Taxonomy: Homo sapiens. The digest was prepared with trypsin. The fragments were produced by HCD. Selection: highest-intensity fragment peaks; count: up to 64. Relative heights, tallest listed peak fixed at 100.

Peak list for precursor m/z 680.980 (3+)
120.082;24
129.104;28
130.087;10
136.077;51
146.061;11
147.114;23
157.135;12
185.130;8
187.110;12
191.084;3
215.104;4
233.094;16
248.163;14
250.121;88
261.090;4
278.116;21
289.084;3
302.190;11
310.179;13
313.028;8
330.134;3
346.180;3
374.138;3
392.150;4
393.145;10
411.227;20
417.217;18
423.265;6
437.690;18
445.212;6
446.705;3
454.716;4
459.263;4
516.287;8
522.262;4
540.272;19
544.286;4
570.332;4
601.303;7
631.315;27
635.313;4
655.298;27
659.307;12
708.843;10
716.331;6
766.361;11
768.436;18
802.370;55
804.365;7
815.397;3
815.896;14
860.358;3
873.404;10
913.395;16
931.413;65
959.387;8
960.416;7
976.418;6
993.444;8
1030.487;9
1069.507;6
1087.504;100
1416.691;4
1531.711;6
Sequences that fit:
#1 NYDVDFTVGVEFDEYTK (confidence 99%)
PTMs: none | Molecular formula: C93H129N19O33 | Cleavages seen: 11 of 16 | Protein match: Retinol-binding protein 2 (RBP2, P50120) | Location: 60-76 | Protein's organism: Homo sapiens | Observed mass: 2039.918 Da
Fragment matches: 120.08 [immonium F], 129.10 [y1-H2O], 130.09 [y1-NH3], 136.08 [immonium Y], 147.11 [y1], 187.11 [int(DV-CO)], 215.10 [int(DV)], 248.16 [y2], 250.12 [a2], 261.09 [b2-NH3], 278.12 [b2], 330.13 [int(DVD)], 374.14 [int(EFD-H2O)], 392.15 [int(EFD)], 393.15 [b3], 411.23 [y3], 522.26 [y4-H2O], 540.27 [y4], 635.31 [y11-H2O 2+], 655.30 [y5], 708.84 [y12-H2O 2+], 766.36 [y13-H2O 2+], 802.37 [y6], 815.90 [y14-H2O 2+], 873.40 [y15-H2O 2+], 913.40 [y7-H2O], 931.41 [y7], 993.44 [b9-H2O], 1030.49 [y8], 1087.50 [y9], 1416.69 [y12-H2O], 1531.71 [y13-H2O]